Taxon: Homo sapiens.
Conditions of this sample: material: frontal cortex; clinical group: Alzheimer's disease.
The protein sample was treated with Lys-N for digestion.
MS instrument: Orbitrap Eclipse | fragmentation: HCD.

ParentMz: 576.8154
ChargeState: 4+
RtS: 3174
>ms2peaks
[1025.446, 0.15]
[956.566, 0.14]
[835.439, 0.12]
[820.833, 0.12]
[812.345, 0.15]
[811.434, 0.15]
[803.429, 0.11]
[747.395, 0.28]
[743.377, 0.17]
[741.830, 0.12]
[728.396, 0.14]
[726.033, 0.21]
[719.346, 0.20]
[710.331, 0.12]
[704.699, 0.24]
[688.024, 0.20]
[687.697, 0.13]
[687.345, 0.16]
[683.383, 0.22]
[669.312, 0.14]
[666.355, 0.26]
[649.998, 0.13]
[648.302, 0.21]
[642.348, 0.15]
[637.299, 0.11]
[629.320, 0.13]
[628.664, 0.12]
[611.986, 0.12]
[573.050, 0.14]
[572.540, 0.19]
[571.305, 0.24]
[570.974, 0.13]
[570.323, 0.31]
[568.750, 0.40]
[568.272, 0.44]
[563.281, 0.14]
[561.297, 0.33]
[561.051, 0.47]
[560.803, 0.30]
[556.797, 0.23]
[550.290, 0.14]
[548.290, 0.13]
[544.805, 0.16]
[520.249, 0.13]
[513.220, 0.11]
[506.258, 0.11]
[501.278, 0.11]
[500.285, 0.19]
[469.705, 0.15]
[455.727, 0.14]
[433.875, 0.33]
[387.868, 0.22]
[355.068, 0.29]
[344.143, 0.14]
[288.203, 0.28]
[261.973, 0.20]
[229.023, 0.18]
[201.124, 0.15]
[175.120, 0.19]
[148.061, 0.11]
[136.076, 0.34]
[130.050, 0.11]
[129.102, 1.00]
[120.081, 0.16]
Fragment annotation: 175.120 [y1 +R] | 288.203 [y2 +L] | 728.396 [y6] | 747.395 [y13^2+] | 811.434 [y14^2+ +Q] | 570.323 [b6]
Candidates:
1. KAAVEALQSQALH[+57.0215]ATSQQPLR [0.35]